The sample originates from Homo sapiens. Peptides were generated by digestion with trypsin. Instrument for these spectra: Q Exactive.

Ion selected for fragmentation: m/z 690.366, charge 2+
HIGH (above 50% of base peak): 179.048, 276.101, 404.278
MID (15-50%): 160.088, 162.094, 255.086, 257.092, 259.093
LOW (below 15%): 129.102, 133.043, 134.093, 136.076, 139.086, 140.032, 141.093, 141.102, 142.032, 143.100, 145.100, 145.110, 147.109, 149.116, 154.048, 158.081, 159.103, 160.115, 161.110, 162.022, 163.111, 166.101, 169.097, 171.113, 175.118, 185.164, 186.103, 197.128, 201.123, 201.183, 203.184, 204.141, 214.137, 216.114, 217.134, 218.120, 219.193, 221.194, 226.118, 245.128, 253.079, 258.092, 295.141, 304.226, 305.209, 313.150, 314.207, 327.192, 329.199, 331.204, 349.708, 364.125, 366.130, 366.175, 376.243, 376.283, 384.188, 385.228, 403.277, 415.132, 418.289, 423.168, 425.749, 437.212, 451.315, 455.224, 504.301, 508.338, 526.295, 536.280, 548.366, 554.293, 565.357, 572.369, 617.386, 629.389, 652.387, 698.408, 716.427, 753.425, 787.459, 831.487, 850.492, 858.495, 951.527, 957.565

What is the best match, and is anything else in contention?
[+304.2054]-VPAGSAAVFPC[+57.0215] (confidence 99%)

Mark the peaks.
276.101: y2+
404.278: b1+
179.048: y1+
858.495: b7+
305.209: whole tag
455.224: PAGSAA internal
423.168: y3+
787.459: b6+
376.283: a1+
957.565: b8+
698.408: b5-H2O+
133.043: imm. C(cam)
226.118: PAG internal
313.150: PAGS internal
716.427: b5+
258.092: y2-H2O+
384.188: PAGSA internal
629.389: b4+
572.369: b3+

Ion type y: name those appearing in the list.
y1, y2 and y3.